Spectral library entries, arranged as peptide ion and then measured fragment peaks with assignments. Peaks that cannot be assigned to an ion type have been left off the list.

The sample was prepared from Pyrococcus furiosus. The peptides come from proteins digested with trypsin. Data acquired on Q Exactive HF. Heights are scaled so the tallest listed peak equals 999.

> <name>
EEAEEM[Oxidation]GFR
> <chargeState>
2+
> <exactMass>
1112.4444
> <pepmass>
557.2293
MZ	abundance	annotation
855.367	203	y7
791.366	999	y7-CH4SO
720.328	447	y6-CH4SO
655.282	359	y5
591.289	736	y5-CH4SO
526.245	134	y4
462.244	169	y4-CH4SO
379.209	801	y3
322.186	115	y2
312.119	321	b3-H2O
259.091	497	b2
241.082	646	b2-H2O
231.097	595	a2
175.119	529	y1
120.081	125	Imm-F
$$$$
Confidence: confident, 99%

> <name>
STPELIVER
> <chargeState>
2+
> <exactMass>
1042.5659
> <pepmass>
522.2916
MZ	abundance	annotation
855.489	613	y7
758.435	622	y6
629.400	999	y5
516.315	443	y4
428.249	455	y7 2+
403.229	195	y3
340.186	169	int. PEL
227.102	648	int. PE
199.108	652	int. TP
189.087	129	b2
175.119	461	y1
161.092	181	a2
$$$$
Confidence: confident, 99%

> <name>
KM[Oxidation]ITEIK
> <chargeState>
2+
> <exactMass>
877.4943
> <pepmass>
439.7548
MZ	abundance	annotation
686.405	254	y6-CH4SO
603.373	82	y5
555.314	61	b5-CH4SO
407.753	100	prec-CH4SO 2+
260.197	325	y2
212.139	74	b2-CH4SO
147.113	646	y1
130.086	431	y1-NH3
129.102	999	y1-H2O
$$$$
Confidence: confident, 98%